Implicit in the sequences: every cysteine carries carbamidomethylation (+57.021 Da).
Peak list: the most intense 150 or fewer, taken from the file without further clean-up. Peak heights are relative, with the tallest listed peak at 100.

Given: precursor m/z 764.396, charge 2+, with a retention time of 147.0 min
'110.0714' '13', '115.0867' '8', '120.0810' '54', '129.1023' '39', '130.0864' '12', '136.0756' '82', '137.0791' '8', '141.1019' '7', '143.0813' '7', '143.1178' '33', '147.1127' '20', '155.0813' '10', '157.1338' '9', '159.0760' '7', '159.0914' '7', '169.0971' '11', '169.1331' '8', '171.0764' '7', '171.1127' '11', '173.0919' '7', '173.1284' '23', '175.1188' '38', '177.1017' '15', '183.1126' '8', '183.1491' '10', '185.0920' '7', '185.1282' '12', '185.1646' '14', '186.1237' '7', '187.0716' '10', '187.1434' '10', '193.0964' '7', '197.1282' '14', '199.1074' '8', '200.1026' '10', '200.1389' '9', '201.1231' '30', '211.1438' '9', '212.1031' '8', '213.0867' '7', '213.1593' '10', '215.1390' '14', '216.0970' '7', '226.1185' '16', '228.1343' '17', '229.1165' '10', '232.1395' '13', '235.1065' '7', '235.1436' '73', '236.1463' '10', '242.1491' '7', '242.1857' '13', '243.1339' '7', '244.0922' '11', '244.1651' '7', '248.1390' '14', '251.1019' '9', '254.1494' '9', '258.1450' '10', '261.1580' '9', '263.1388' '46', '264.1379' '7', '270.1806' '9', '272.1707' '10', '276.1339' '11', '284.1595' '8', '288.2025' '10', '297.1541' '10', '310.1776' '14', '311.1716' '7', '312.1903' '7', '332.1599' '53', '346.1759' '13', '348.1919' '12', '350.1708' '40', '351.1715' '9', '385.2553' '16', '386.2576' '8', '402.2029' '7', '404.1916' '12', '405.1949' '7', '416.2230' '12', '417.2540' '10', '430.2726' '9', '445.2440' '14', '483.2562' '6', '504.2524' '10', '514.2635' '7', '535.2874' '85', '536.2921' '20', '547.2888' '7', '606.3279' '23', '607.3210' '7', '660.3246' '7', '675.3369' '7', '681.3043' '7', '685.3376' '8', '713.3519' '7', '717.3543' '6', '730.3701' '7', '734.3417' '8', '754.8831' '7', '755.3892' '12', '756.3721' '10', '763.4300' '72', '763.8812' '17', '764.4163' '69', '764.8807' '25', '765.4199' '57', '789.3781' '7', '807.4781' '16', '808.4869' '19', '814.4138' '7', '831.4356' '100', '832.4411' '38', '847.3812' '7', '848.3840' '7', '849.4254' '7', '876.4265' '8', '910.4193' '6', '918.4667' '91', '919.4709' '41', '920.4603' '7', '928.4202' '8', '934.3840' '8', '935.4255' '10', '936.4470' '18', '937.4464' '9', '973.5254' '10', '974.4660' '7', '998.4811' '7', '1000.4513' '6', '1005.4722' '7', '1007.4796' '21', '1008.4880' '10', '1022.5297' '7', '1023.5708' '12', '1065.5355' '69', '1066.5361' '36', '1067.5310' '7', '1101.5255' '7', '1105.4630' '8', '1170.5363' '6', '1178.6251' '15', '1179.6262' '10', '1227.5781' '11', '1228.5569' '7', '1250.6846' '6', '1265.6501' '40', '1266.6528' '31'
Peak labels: 120.0810: imm(F), 129.1023: y1-H2O, 130.0864: y1-NH3, 136.0756: imm(Y), 137.0791: imm(Y) M+1, 141.1019: internal AP-CO, 147.1127: y1, 169.0971: internal AP, 173.1284: internal SL-CO, 183.1126: internal SL-H2O, 185.0920: internal SP, 200.1026: internal QA, 201.1231: internal SL, 226.1185: internal PQ, 235.1065: internal FS, 235.1436: a2, 236.1463: a2 M+1, 251.1019: internal YS, 261.1580: internal LF, 263.1388: b2, 297.1541: internal PQA, 310.1776: y2, 332.1599: b3-H2O, 348.1919: internal SLF, 350.1708: b3, 351.1715: b3 M+1, 416.2230: y7^2, 445.2440: b4-H2O, 535.2874: y4, 536.2921: y4 M+1, 606.3279: y5, 717.3543: y6-NH3, 755.3892: parent-H2O^2, 814.4138: y7-NH3, 831.4356: y7, 832.4411: y7 M+1, 918.4667: y8, 919.4709: y8 M+1, 1065.5355: y9, 1066.5361: y9 M+1, 1067.5310: y9 M+2, 1178.6251: y10, 1179.6262: y10 M+1, 1265.6501: y11, 1266.6528: y11 M+1
Candidate: VYSLFSPQAPQYK 99%
Mods: none; Molecular formula: C73H106N16O20; Calculated mass: 1526.7769 Da; Intensity explained: 51%; Bonds covered: 9 of 12; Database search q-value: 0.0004; Neutral mass: 1526.777 Da; Residues the ladder does not order: V1-Y2, P7-Q8, P10-Q11

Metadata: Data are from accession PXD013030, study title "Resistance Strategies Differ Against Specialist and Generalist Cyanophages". The sample: organism: Synechococcus; treatment: cyanophage infection. Proteins were digested with trypsin. MS/MS on Q Exactive, fragmentation by HCD.